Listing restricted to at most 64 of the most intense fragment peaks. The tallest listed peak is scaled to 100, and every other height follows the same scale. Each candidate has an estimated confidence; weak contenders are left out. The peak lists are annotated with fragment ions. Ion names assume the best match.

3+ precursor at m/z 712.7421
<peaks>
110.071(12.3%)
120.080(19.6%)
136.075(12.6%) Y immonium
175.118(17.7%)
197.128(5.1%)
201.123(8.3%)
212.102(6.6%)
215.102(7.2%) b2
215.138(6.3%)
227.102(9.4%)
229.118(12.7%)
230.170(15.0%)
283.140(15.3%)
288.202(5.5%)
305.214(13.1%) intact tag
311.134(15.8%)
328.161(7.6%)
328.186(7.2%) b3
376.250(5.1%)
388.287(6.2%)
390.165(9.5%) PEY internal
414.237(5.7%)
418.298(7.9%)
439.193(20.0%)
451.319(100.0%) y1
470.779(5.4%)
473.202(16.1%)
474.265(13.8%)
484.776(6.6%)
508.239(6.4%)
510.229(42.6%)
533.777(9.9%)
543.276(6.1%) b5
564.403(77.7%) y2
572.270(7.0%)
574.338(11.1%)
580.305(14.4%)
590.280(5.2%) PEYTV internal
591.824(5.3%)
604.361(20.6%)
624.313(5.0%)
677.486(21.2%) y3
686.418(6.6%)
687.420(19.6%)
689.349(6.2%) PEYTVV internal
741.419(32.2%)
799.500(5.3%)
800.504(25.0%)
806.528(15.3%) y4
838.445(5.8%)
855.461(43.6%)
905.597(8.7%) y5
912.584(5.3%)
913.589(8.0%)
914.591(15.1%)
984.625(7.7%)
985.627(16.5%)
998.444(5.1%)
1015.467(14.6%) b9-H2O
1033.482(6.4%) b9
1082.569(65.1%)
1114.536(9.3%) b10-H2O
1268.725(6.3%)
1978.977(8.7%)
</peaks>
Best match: VDLTNPEYTVVVEIIK[TMTpro] (99%)
Elemental formula: C92[13C]7H163N19[15N]2O30 | Theoretical neutral mass: 2135.2050 Da | Mass error: -0.3 ppm | Share of listed intensity explained: 33% | Bonds covered: 9 of 15 | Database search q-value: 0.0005 | Protein: THUMP domain-containing protein 1 (Thumpd1, Q99J36) | Position in protein: 230-245

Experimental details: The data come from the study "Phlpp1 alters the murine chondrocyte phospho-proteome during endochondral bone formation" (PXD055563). Sample source (organism): Mus musculus. Sample details: material: chondrocytes; extract: total protein (unenriched); fraction: 11. Peptides were produced with trypsin as the protease. Data were collected on Orbitrap Fusion Lumos.